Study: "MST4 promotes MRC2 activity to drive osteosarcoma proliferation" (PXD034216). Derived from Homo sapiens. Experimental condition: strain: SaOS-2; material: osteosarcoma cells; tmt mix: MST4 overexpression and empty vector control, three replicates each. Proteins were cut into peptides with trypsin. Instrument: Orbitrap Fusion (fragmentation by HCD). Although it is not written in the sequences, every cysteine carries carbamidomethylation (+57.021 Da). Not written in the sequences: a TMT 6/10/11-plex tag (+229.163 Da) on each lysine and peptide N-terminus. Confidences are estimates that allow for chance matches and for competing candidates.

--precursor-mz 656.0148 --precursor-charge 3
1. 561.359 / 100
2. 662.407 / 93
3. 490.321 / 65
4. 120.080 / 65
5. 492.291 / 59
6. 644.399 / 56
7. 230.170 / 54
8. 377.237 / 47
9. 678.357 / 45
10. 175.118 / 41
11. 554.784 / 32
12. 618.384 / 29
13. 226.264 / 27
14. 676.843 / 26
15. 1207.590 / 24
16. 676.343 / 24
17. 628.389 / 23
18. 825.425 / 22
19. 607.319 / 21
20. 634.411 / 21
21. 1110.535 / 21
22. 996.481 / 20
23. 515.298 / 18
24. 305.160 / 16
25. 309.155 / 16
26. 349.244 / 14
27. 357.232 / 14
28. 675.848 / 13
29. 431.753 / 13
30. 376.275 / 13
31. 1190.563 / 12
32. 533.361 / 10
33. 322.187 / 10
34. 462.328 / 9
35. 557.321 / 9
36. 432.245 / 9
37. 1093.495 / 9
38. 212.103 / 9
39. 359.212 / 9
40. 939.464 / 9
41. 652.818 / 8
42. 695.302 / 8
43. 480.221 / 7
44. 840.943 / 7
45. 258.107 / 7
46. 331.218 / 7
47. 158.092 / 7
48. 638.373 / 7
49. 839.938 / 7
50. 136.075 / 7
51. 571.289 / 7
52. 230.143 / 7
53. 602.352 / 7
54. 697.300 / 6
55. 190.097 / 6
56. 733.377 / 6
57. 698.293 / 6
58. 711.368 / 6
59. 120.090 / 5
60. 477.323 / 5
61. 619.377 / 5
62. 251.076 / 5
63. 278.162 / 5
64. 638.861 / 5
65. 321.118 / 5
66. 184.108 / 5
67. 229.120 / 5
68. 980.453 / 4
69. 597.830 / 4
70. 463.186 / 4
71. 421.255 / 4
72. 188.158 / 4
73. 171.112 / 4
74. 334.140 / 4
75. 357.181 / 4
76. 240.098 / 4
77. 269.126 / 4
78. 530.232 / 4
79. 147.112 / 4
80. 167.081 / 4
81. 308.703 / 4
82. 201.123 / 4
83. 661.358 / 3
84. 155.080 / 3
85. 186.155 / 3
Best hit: FLATPPNGNFADAVFR [confident]
Modified residues: only the fixed ones | Intensity explained: 68% | Bond coverage: 15 of 15 | Protein match: DnaJ homolog subfamily C member 13 (DNAJC13, O75165) | Protein's organism: Homo sapiens | Neutral mass: 1965.023 Da
Fragment matches: imm F = 120.08; y1-NH3+ = 158.09; int AV = 171.11; y1+ = 175.12; int PN-CO = 184.11; int PN = 212.10; intact tag = 230.17; int ADA = 258.11; int PNG = 269.13; y2-NH3+ = 305.16; int PPN = 309.16; y2+ = 322.19; int FAD = 334.14; a1+ = 349.24; b1+ = 377.24; y3+ = 421.26; a2+ = 462.33; int PPNGN = 480.22; b2+ = 490.32; y4+ = 492.29; int PNGNF = 530.23; a3+ = 533.36; b3+ = 561.36; y5+ = 607.32; a4+ = 634.41; b4-H2O+ = 644.40; y12++ = 652.82; b4+ = 662.41; y6+ = 678.36; y7+ = 825.43; y8+ = 939.46; y9+ = 996.48; y10-NH3+ = 1093.50; y10+ = 1110.54; y11-NH3+ = 1190.56; y11+ = 1207.59